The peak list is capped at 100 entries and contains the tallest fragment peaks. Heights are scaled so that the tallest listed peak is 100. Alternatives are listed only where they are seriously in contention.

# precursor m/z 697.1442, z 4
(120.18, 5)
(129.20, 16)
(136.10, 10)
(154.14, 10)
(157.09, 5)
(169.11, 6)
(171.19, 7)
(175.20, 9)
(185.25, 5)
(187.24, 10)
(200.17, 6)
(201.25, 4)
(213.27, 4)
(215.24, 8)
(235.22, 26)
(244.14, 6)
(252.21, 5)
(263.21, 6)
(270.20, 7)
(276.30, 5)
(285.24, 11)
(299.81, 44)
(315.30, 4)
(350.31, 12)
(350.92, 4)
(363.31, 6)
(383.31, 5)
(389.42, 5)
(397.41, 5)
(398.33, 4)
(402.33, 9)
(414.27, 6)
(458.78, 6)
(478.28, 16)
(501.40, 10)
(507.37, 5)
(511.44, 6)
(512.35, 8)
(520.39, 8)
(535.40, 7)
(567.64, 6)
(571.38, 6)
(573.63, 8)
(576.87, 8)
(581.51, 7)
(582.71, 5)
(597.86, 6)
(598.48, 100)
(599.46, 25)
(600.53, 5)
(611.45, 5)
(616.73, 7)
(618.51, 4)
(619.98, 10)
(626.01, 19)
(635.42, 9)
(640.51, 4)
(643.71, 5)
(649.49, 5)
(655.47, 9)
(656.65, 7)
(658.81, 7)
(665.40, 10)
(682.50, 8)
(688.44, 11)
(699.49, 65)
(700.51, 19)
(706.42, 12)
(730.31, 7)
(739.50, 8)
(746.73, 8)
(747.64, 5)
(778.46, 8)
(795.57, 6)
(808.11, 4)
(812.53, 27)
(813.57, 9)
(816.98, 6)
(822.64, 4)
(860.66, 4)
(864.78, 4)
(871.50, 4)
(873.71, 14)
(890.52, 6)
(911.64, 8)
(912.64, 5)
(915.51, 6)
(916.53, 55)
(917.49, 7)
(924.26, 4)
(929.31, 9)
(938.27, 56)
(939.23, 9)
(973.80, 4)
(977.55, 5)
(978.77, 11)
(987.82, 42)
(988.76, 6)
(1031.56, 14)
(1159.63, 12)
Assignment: GVQLHNEKDLTKPATLEVITPVQVR
ID confidence: confident, 99%
Modified residues: none
Intensity explained: 50%
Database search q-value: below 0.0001
Measured neutral mass: 2784.548 Da
Residues the ladder does not order: G1-Q3, L4-H5, K8-T15, Q23-V24
Marked peaks: a2 at 129.20; y1 at 175.20; b3 at 285.24; y5 2+ at 299.81; y6 2+ at 350.31; y3 at 402.33; y4 at 501.40; b5 at 535.40; y5 at 598.48; y5 13C at 599.46; b17 3+ at 626.01; b6 at 649.49; b12 2+ or y6-NH3 at 682.50; y6 at 699.49; y6 13C at 700.51; b7 at 778.46; y7 at 812.53; y7 13C at 813.57; b15 2+ at 816.98; b16 2+ at 873.71; y8 at 911.64; y8 13C at 912.64; b17-H2O 2+ at 929.31; b17 2+ at 938.27; b18-H2O 2+ at 978.77; b18 2+ at 987.82

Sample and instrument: The sample was obtained from Salmonella phage SPN3US. The sample: material: cells; medium: M9CA medium with glucose. The proteins underwent trypsin digestion. These spectra were measured on Orbitrap Fusion Lumos. MS2 resolution: low (0.5 m/z tolerance).